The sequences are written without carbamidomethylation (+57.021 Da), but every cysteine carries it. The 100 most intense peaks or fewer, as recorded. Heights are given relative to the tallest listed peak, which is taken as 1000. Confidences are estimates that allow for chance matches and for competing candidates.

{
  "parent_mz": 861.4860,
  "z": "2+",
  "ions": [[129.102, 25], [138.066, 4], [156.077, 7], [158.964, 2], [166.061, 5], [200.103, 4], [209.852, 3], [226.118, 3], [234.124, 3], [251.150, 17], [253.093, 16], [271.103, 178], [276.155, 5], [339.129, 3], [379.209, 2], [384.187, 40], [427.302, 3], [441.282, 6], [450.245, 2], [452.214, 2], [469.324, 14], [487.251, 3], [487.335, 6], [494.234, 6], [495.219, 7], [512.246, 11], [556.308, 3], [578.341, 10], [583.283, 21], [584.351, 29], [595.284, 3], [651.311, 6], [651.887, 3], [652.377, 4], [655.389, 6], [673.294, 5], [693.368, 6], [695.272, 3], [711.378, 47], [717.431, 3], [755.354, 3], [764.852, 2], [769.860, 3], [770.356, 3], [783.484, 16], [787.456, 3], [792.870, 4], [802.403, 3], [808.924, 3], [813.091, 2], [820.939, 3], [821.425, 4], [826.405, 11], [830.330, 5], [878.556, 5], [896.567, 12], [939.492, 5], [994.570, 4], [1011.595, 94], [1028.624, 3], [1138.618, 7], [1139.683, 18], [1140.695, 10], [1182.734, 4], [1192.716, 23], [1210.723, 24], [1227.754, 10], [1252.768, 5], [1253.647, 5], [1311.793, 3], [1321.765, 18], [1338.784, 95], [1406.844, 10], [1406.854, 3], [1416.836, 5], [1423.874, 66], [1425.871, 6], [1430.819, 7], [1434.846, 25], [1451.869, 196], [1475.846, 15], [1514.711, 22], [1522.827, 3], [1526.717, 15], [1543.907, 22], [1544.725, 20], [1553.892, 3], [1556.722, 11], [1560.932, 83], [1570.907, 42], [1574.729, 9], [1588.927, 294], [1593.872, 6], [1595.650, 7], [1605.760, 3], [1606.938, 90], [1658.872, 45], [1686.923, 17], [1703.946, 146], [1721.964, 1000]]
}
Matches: {"KALRDAKLDKAQIHD": 0.99}
Formula: C74H128N24O23
Calculated mass: 1720.9584 Da
Error: -0.6 ppm
Share of listed intensity explained: 80%
Measured neutral mass: 1720.957 Da
Termini: one end was not made by the enzyme
Order taken from the database: L3-R4
Matched peaks: int. AQ 200.103 | int. IH 251.150 | y2-18 253.093 | y2 271.103 | int. QIH 379.209 | y3 384.187 | int. KAQI 441.282 | int. AQIH 450.245 | b4 469.324 | y4-18 494.234 | y4-17 495.219 | y4 512.246 | y5 583.283 | b5 584.351 | b6 655.389 | y6-18 693.368 | y6 711.378 | b13-18^2 717.431 | b7 783.484 | y7 826.405 | b8-18 878.556 | b8 896.567 | y8 939.492 | b9-17 994.570 | b9 1011.595 | y10 1138.618 | b10 1139.683 | b10 iso1 1140.695 | a11 1182.734 | b11-18 1192.716 | b11 1210.723 | y11 1253.647 | b12-17 1321.765 | b12 1338.784 | a13 1423.874 | b13-17 1434.846 | b13 1451.869 | y13 1522.827 | a14 1560.932 | b14-18 1570.907 | b14 1588.927 | y14 1593.872 | precursor 1721.964

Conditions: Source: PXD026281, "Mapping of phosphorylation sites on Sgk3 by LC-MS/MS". The sample comes from Homo sapiens. Recorded for this sample: strain: HEK 293T cells (expression host); material: purified recombinant Sgk3 protein; extract: GluC digest. Peptides were generated by digestion with Glu-C. Measurements were performed with Q Exactive as the instrument. These are deconvoluted peaks, so an ion of higher charge, the precursor included, can appear at its 1+ m/z.